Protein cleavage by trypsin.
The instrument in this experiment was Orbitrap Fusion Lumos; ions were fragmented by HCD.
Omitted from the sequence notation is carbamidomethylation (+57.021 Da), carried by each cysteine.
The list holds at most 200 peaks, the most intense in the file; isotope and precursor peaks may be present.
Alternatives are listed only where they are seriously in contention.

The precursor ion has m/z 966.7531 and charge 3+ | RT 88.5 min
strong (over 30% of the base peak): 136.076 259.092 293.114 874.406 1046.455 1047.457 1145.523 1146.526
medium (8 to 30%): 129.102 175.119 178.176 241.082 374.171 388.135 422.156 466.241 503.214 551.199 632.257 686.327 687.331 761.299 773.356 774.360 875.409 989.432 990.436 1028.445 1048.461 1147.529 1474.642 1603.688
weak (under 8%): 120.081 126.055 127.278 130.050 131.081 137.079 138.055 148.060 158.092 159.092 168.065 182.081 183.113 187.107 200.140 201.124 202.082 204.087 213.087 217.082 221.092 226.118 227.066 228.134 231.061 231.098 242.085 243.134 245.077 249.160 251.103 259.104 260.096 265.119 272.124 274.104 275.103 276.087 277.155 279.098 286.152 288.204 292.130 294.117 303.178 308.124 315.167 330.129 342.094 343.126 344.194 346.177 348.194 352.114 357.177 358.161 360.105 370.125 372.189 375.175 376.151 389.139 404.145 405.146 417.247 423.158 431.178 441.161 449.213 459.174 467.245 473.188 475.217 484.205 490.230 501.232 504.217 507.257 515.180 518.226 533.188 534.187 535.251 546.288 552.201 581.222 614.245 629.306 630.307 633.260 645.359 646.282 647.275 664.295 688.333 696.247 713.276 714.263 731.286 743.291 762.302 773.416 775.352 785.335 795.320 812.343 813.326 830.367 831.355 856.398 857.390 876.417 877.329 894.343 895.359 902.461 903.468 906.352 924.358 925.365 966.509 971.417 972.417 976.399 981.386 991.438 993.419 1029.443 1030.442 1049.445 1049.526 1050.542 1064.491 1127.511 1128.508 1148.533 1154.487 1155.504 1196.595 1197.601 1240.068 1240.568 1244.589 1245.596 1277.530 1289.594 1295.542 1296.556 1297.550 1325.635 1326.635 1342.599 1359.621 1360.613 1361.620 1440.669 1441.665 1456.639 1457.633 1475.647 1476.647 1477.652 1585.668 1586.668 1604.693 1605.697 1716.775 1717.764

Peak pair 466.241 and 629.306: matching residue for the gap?
The peaks are 163.065 apart, matching tyrosine (Y) with residue mass 163.063.

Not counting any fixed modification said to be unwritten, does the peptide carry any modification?
Yes. Modification entry: cyclisation to pyroglutamate on the N-terminus.

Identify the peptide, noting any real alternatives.
* [Gln->pyro-Glu]-QVYEEEYGSNLEDDVVGDTSGYYQR 0.99

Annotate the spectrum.
- 136.076: Y immonium
- 137.079: Y immonium M+1
- 158.092: y(1)-NH3
- 175.119: y(1)
- 183.113: a(2)
- 200.140: internal NL-CO
- 202.082: internal SN
- 217.082: internal DT
- 221.092: internal YG
- 227.066: internal ED-H2O
- 228.134: internal NL
- 231.061: internal DD
- 231.098: internal EE-CO
- 241.082: internal EE-H2O
- 242.085: internal EE-H2O M+1
- 243.134: internal LE
- 245.077: internal ED
- 259.092: internal EE
- 259.104: internal GSN
- 260.096: internal EE M+1
- 265.119: internal YE-CO
- 272.124: internal VGD
- 274.104: internal GDT
- 275.103: internal YE-H2O
- 286.152: y(2)-NH3
- 292.130: internal YQ
- 293.114: internal YE
- 294.117: internal YE M+1
- 303.178: y(2)
- 308.124: internal YGS
- 315.167: internal SNL
- 330.129: internal DDV
- 342.094: internal EDD-H2O
- 346.177: a(3)
- 357.177: internal NLE
- 358.161: internal LED
- 360.105: internal EDD
- 370.125: internal EEE-H2O
- 372.189: internal GSNL
- 374.171: b(3)
- 375.175: b(3) M+1
- 388.135: internal EEE
- 389.139: internal EEE M+1
- 404.145: internal YEE-H2O
- 405.146: internal YEE-H2O M+1
- 422.156: internal YEE
- 423.158: internal YEE M+1
- 449.213: y(3)-NH3
- 459.174: internal EDDV
- 466.241: y(3)
- 467.245: y(3) M+1
- 473.188: internal LEDD
- 475.217: a(4)
- 503.214: b(4)
- 504.217: b(4) M+1
- 551.199: internal YEEE
- 552.201: internal YEEE M+1
- 614.245: b(5)-H2O
- 629.306: y(4)
- 630.307: y(4) M+1
- 632.257: b(5)
- 633.260: b(5) M+1
- 686.327: y(5)
- 687.331: y(5) M+1
- 688.333: y(5) M+2
- 743.291: b(6)-H2O
- 761.299: b(6)
- 762.302: b(6) M+1
- 773.356: y(6)
- 774.360: y(6) M+1
- 856.398: y(7)-H2O
- 874.406: y(7)
- 875.409: y(7) M+1
- 876.417: y(7) M+2
- 906.352: b(7)-H2O
- 924.358: b(7)
- 925.365: b(7) M+1
- 971.417: y(8)-H2O
- 972.417: y(8)-H2O M+1
- 981.386: b(8)
- 989.432: y(8)
- 990.436: y(8) M+1
- 991.438: y(8) M+2
- 1028.445: y(9)-H2O
- 1029.443: y(9)-H2O M+1
- 1030.442: y(9)-H2O M+2
- 1046.455: y(9)
- 1047.457: y(9) M+1
- 1048.461: y(9) M+2
- 1127.511: y(10)-H2O
- 1128.508: y(10)-H2O M+1
- 1145.523: y(10)
- 1146.526: y(10) M+1
- 1147.529: y(10) M+2
- 1148.533: y(10) M+3
- 1244.589: y(11)
- 1245.596: y(11) M+1
- 1277.530: b(11)-H2O
- 1295.542: b(11)
- 1296.556: b(11) M+1
- 1297.550: b(11) M+2
- 1342.599: y(12)-NH3
- 1359.621: y(12)
- 1360.613: y(12) M+1
- 1361.620: y(12) M+2
- 1456.639: y(13)-H2O
- 1457.633: y(13)-H2O M+1
- 1474.642: y(13)
- 1475.647: y(13) M+1
- 1476.647: y(13) M+2
- 1477.652: y(13) M+3
- 1585.668: y(14)-H2O
- 1586.668: y(14)-H2O M+1
- 1603.688: y(14)
- 1604.693: y(14) M+1
- 1605.697: y(14) M+2
- 1716.775: y(15)
- 1717.764: y(15) M+1

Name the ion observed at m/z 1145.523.
The peak at m/z 1145.523 is y(10): the last 10 residues (VGDTSGYYQR), charge 1+.

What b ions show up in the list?
b3, b4, b5, b6, b7, b8 and b11.

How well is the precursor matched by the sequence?
The deviation from the calculated m/z of 966.7457 is +7.7 ppm.